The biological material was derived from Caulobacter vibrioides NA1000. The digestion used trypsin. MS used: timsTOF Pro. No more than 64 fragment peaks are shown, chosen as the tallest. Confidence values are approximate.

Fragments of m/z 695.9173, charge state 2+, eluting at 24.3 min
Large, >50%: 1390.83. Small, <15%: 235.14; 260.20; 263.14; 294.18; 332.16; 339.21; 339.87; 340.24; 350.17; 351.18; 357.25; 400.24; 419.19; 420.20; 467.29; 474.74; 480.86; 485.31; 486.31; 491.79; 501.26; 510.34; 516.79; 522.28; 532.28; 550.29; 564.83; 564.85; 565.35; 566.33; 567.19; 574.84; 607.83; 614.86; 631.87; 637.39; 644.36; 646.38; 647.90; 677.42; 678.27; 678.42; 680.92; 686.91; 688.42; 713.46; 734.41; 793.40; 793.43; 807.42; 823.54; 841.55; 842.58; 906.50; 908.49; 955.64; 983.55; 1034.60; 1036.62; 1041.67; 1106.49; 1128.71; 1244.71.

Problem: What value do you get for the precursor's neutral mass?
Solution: Mass (neutral) 1389.820 Da, computed as (m/z − 1.00728) × 2.

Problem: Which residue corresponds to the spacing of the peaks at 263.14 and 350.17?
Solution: Taking the difference yields 87.03, in agreement with serine (S), residue mass 87.03.

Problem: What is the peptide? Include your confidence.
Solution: VYSSIKDLKPIK
Match probability: 0.99

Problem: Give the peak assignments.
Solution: 235.14: a2+; 260.20: y2+; 263.14: b2+; 332.16: b3-H2O+; 350.17: b3+; 357.25: y3+; 419.19: b4-H2O+; 485.31: int. KDLK; 532.28: b5-H2O+; 550.29: b5+; 564.85: y10++; 566.33: b10++; 637.39: y11-H2O++; 646.38: y11++; 686.91: p-H2O++; 713.46: y6+; 793.40: b7+; 823.54: y7-H2O+; 841.55: y7+; 906.50: b8+; 1034.60: b9+; 1041.67: y9+; 1128.71: y10+; 1244.71: b11+; 1390.83: p+

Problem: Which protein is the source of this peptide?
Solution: Small ribosomal subunit protein uS8 (rpsH, B8H4E8), residues 87 to 98.